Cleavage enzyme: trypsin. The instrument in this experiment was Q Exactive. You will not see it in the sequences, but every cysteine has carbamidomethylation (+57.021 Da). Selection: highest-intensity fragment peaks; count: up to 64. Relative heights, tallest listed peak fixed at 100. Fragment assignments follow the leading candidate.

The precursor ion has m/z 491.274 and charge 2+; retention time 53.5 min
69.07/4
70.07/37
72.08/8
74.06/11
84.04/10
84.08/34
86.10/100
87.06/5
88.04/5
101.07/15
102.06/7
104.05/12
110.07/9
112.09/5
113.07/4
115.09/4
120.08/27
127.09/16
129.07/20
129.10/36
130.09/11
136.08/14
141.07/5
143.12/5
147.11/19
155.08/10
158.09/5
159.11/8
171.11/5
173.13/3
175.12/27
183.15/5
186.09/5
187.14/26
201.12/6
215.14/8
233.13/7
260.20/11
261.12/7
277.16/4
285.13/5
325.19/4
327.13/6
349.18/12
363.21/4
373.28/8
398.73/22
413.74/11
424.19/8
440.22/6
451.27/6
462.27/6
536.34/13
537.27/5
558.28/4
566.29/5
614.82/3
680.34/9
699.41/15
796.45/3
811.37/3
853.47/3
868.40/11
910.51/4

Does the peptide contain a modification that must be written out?
No, nothing to report.

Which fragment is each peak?
86.10 → L/I immonium
70.07 → P immonium
129.10 → y1-H2O
84.08 → K-NH3 immonium
398.73 → y6²⁺
129.07 → b2
147.11 → y1
127.09 → int. GP-CO
699.41 → y5
101.07 → a2
136.08 → Y immonium
536.34 → y4
260.20 → y2
130.09 → y1-NH3
155.08 → int. GP
373.28 → y3
424.19 → int. PYY
261.12 → int. PY
233.13 → int. PY-CO
327.13 → int. YY
440.22 → int. YYL
537.27 → int. PYYL
186.09 → b3
158.09 → a3
910.51 → y8
277.16 → int. YL
796.45 → y6
853.47 → y7

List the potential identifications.
1. AGGPYYLLK - near certain

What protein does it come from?
Multifunctional fusion protein (DPMN_190685, A0A9D3Y1P5), residues 535 to 543.

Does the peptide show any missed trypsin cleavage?
The peptide contains none.

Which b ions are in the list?
b2 and b3.

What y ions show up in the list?
y1, y2, y3, y4, y5, y6, y7 and y8.